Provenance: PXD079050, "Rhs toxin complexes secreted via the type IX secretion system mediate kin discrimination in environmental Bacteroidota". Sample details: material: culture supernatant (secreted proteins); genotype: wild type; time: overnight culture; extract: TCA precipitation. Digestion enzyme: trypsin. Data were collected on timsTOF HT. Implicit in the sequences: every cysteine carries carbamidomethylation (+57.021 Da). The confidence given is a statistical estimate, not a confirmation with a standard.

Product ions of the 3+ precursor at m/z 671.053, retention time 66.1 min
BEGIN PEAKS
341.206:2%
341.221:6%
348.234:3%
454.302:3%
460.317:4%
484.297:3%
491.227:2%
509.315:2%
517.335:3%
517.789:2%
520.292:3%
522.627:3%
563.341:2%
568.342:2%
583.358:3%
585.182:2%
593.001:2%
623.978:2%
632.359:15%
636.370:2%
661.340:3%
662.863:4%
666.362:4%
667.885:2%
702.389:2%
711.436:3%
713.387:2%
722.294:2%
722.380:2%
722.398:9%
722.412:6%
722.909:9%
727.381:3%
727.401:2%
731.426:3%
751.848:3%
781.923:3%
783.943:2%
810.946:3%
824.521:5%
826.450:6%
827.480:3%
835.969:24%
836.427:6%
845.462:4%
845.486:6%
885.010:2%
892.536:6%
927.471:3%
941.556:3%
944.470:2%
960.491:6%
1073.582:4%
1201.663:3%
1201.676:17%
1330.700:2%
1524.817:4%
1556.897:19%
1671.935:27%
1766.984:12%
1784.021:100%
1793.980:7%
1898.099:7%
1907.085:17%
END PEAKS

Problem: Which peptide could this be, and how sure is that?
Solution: NIINILEKIDNVDGLLSK (prob. 99%)

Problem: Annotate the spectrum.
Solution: y16 (1784.021) | y15^2 (835.969) | y14 (1556.897) | y11 (1201.676) | y6 (632.359) | y16-17 (1766.984) | y13^2 iso1 (722.909) | y13^2 (722.412) | b3 (341.221) | y9 (960.491) | y4 (460.317) | y10 (1073.582) | y8 (845.462) | internal IINI (454.302) | y5 (517.335) | y7 (731.426) | b5 (568.342) | y13-18^2 (713.387) | y12 (1330.700)

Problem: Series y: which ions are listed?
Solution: y4, y5, y6, y7, y8, y9, y10, y11, y12, y13, y14, y15 and y16.